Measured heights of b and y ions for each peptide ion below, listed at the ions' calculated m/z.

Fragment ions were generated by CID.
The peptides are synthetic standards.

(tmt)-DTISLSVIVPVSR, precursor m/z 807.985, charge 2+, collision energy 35
'759.445','999' "b5"
'635.890','551' "y12++"
'1157.698','413' "b9"
'670.425','379' "y6"
'769.493','379' "y7"
'1058.630','344' "b8"
'856.525','310' "y8"
'1056.641','310' "y10"
'458.272','241' "y4"
'969.609','241' "y9"
'1270.773','241' "y12"
'646.361','207' "b4"
'945.545','207' "b7"
'345.197','172' "b1"
'446.245','172' "b2"
'557.341','172' "y5"
'559.329','172' "b3"
'846.477','138' "b6"
'1169.725','138' "y11"
'1440.851','69' "b12"
'428.766','34' "y8++"
'485.308','34' "y9++"
'528.824','34' "y10++"
'585.366','34' "y11++"

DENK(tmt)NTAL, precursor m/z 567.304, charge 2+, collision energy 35
'501.756','999' "b7++"
'466.238','320' "b6++"
'830.421','100' "b5"
'931.468','90' "b6"
'445.269','80' "y6++"
'716.378','80' "b4"
'418.230','50' "y4"
'304.187','40' "y3"
'203.139','30' "y2"
'359.120','30' "b3"
'245.077','20' "b2"
'775.488','20' "y5"
'889.530','20' "y6"
'415.714','10' "b5++"
'1002.505','10' "b7"

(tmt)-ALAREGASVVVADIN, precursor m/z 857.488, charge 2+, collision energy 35
'734.920','999' "b13++"
'791.462','310' "b14++"
'641.430','150' "b4"
'592.353','90' "b10++"
'1183.700','60' "b10"
'729.414','50' "y7"
'770.472','50' "b5"
'827.494','50' "b6"
'542.819','30' "b9++"
'1084.631','30' "b9"
'677.406','20' "b12++"
'1282.768','20' "b11"
'432.209','10' "y4"
'707.388','10' "y14++"
'898.531','10' "b7"
'1300.686','10' "y13"
'1353.805','10' "b12"
'1468.832','10' "b13"

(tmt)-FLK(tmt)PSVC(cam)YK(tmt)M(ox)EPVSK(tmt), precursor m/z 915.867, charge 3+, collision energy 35
'659.429','999' "y4"
'847.581','999' "b3"
'950.010','999' "y12++"
'1044.085','999' "b11++"
'376.276','333' "y1"
'788.472','333' "y5"
'906.046','333' "b9++"
'1128.639','333' "y13++"
'1185.662','333' "b14++"

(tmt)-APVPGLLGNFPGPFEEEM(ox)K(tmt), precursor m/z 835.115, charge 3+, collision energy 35
'654.821','999' "y9++"
'1308.634','340' "y9"
'1195.704','310' "b10"
'497.328','210' "b3"
'728.355','190' "y10++"
'764.487','120' "b6"
'813.887','110' "y12++"
'877.571','90' "b7"
'1048.635','90' "b9"
'577.784','60' "y7++"
'1004.008','60' "y16++"
'785.376','50' "y11++"
'934.592','50' "b8"
'651.403','40' "b5"
'652.354','40' "y3"
'781.396','40' "y4"
'910.439','40' "y5"
'1154.560','40' "y7"
'1211.582','40' "y8"
'376.276','30' "y1"
'870.429','30' "y13++"
'301.207','20' "b1"
'523.311','20' "y2"
'1349.778','10' "b12"

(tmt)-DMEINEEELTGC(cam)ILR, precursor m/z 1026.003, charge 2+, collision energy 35
'961.450','999' "b6"
'605.280','959' "b3"
'832.407','929' "b5"
'1090.492','909' "b7"
'1219.535','859' "b8"
'1333.642','729' "y11"
'1446.726','569' "y12"
'718.364','490' "b4"
'719.387','380' "y6"
'345.197','350' "b1"
'1706.809','320' "y14"
'1332.619','280' "b9"
'476.238','210' "b2"
'618.339','190' "y5"
'1575.768','170' "y13"
'1876.887','130' "b14"
'1433.667','120' "b10"
'561.318','60' "y4"
'1490.688','60' "b11"
'1650.719','60' "b12"
'401.287','40' "y3"
'481.260','30' "y8++"
'1763.803','30' "b13"
'667.324','20' "y11++"
'788.388','20' "y13++"
'288.203','10' "y2"
'853.908','10' "y14++"

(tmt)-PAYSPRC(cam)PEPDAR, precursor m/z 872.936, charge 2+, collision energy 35
'1499.715','999' "b11"
'1287.635','430' "b9"
'750.361','220' "b11++"
'458.236','170' "y4"
'785.880','110' "b12++"
'246.156','90' "y2"
'844.362','90' "y7"
'684.331','80' "y6"
'644.321','70' "b9++"
'648.355','70' "b4"
'561.323','60' "b3"
'1570.752','60' "b12"
'398.260','50' "b2"
'901.509','50' "b6"
'1061.540','50' "b7"
'674.309','20' "y11++"
'745.408','20' "b5"
'1097.516','20' "y9"
'531.274','10' "b7++"
'579.800','10' "b8++"
'692.848','10' "b10++"
'1184.548','10' "y10"
'1347.611','10' "y11"

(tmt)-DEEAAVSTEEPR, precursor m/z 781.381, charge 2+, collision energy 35
'1290.590','999' "b10"
'272.172','729' "y2"
'844.425','649' "b6"
'745.357','619' "b5"
'603.282','370' "b3"
'959.479','340' "y9"
'1088.522','300' "y10"
'1161.547','300' "b9"
'345.197','280' "b1"
'674.319','270' "b4"
'1217.564','230' "y11"
'474.240','220' "b2"
'718.337','210' "y6"
'401.214','170' "y3"
'931.457','160' "b7"
'888.442','150' "y8"
'817.405','120' "y7"
'631.305','40' "y5"
'1387.643','40' "b11"
'1032.505','30' "b8"
'530.257','20' "y4"

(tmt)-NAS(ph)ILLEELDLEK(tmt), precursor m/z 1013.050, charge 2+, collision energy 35
'618.402','999' "y3"
'1330.767','569' "y9"
'1104.599','549' "y7"
'1217.683','539' "y8"
'975.556','509' "y6"
'846.513','350' "y5"
'1443.851','350' "y10"
'376.276','340' "y1"
'1407.697','280' "b10"
'808.417','260' "b5"
'921.501','250' "b6"
'733.429','240' "y4"
'1050.543','200' "b7"
'415.250','150' "b2"
'505.318','150' "y2"
'1179.586','140' "b8"
'1292.670','130' "b9"
'344.213','120' "b1"
'1649.824','100' "b12"
'841.447','60' "y12++"
'1520.781','60' "b11"
'1610.849','50' "y11"
'805.928','30' "y11++"
'1681.886','30' "y12"
'552.803','10' "y7++"
'695.333','10' "b4"

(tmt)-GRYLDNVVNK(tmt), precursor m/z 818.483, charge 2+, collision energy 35
'834.467','999' "b5"
'802.498','919' "y5"
'490.319','120' "y2"
'589.387','120' "y3"
'376.276','90' "y1"
'1146.647','70' "b8"
'1193.673','60' "y8"
'1260.690','60' "b9"
'401.753','50' "y5++"
'719.440','50' "b4"
'917.525','50' "y6"
'443.293','40' "b2"
'688.456','40' "y4"
'1030.609','40' "y7"
'1047.578','40' "b7"
'630.849','30' "b9++"
'948.510','30' "b6"
'606.356','20' "b3"
'675.391','20' "y9++"
'573.827','10' "b8++"

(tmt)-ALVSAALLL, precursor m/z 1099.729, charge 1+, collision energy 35
'968.634','999' "b8"
'855.550','659' "b7"
'742.466','340' "b6"
'671.429','150' "b5"
'600.392','120' "b4"
'513.360','100' "b3"
'414.291','60' "b2"
'799.529','20' "y8"